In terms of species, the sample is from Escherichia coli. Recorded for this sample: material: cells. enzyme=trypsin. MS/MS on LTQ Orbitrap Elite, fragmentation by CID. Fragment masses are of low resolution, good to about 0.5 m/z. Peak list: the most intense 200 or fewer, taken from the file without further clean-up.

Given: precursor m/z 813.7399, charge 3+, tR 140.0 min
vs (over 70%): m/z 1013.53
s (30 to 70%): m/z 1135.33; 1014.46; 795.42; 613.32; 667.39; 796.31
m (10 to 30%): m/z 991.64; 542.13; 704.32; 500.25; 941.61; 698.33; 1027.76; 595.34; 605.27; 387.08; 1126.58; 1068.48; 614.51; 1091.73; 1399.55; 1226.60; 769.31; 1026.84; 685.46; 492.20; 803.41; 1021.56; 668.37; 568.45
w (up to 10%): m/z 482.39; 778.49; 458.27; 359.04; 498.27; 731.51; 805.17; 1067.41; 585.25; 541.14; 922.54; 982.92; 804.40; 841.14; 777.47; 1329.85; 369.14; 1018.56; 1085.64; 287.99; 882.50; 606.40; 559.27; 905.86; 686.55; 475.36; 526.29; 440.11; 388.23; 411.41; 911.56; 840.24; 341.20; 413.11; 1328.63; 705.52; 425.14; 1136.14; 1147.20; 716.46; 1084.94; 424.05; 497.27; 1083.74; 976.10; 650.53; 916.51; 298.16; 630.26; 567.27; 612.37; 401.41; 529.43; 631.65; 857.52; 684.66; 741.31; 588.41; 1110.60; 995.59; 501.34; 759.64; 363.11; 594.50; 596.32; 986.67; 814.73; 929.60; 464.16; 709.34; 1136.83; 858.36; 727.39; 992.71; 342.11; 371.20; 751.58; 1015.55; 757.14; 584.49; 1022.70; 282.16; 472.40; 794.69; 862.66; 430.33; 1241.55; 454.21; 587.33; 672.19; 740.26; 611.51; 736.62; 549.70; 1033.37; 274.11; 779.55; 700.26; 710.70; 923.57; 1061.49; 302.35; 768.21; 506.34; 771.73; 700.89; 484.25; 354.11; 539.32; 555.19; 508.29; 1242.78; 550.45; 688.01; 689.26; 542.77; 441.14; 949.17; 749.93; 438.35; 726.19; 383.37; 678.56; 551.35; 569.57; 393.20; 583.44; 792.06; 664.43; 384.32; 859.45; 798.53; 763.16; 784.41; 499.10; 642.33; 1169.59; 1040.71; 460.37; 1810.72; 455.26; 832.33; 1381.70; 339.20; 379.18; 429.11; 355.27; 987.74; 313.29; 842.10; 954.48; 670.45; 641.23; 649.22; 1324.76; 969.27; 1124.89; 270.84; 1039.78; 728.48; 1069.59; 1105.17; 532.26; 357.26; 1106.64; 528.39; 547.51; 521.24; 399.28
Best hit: AVSEATAEVDVISAAALSEQQLAK and a calcium ion in place of two protons (+37.947 Da), position not fixed by the fragments
Match probability: 0.90
Alternatives: none
Source protein: ATP synthase subunit delta (atpH, P0ABA5)
Position in protein: 101-124
Fragment assignments: y22++ (1135.33) | y19++ (991.64) | y6-H2O (698.33) | b4 (387.08) | y21++ (1091.73) | y20++ (1026.84) | y7 (803.41) | b5 (458.27) | y6++ or a4 (359.04) | b6-H2O (541.14) | b6 (559.27) | y6 (716.46) | y8 (916.51) | b7 (630.26) | b11 (1110.60) | y5 (587.33) | b14 (1381.70)